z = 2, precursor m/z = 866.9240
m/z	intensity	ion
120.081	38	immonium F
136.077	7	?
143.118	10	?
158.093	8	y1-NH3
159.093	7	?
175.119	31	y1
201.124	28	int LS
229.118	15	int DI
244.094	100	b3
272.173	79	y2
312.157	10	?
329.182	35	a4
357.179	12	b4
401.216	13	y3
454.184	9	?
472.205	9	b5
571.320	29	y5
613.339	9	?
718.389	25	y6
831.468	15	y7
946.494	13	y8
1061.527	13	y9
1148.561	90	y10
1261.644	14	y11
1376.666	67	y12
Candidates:
* AGDIDLSDDIFGLEPR 0.99
Mods: none | Calculated mass: 1731.8315 Da | Precursor mass error: +1.1 ppm | Intensity explained: 93% | Cleavages seen: 12 of 15 | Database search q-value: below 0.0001 | Protein match: Large ribosomal subunit protein uL4 (rplD, A1B028) | Neutral mass: 1731.833 Da

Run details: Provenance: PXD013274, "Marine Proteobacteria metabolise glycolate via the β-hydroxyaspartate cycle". Sample from Paracoccus denitrificans PD1222. The study asks how marine Proteobacteria assimilate glyoxylate derived from glycolate, and proposes the β-hydroxyaspartate cycle. The proteome of Paracoccus denitrificans grown on glycolate was compared with growth on succinate, with four replicate cultures per carbon source. Experimental condition: strain: PD1222; material: cells; time: mid-exponential phase; extract: SDS lysate, tryptic peptides (SP3). enzyme=trypsin. Mass spectrometer used: Q Exactive.